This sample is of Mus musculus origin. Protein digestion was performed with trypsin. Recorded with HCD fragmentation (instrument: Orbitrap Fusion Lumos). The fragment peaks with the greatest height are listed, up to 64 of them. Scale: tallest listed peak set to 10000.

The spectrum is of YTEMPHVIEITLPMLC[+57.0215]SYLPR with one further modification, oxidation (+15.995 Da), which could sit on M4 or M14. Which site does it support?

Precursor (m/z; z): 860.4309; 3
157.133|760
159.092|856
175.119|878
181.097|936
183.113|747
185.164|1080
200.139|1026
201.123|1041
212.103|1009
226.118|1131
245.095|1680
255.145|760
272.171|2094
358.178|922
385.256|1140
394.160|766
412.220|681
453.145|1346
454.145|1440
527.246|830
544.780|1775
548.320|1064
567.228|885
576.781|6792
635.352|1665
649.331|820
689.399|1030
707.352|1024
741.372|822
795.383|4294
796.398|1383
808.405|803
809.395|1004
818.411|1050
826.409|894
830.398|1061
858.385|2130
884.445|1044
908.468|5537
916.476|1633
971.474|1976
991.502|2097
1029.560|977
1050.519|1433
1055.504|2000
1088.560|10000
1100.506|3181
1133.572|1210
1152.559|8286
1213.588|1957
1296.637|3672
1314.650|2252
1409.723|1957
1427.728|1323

Ion(s) y9++ at 576.781, b9+ at 1100.506 and y9+ at 1152.559: match for M14, no match for M4. M14 is the modified position, so the peptide reads YTEMPHVIEITLPM[+15.9949]LC[+57.0215]SYLPR.

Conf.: secure, 99%
Fragment matches: 175.12: y1+, 245.10: int(PM[+15.9949]), 255.15: y2-NH3+, 272.17: y2+, 358.18: int(LPM[+15.9949]), 385.26: y3+, 394.16: b3+, 544.78: y9-CH4SO++, 548.32: y4+, 576.78: y9++, 635.35: y5+, 689.40: int(PHVIEI), 795.38: y6+, 796.40: y13-NH3++, 858.39: b7+, 908.47: y7+, 971.47: b8+, 991.50: y8-CH4SO+, 1055.50: y8+, 1088.56: y9-CH4SO+, 1100.51: b9+, 1152.56: y9+, 1213.59: b10+, 1296.64: b11-H2O+, 1314.65: b11+, 1409.72: b12-H2O+, 1427.73: b12+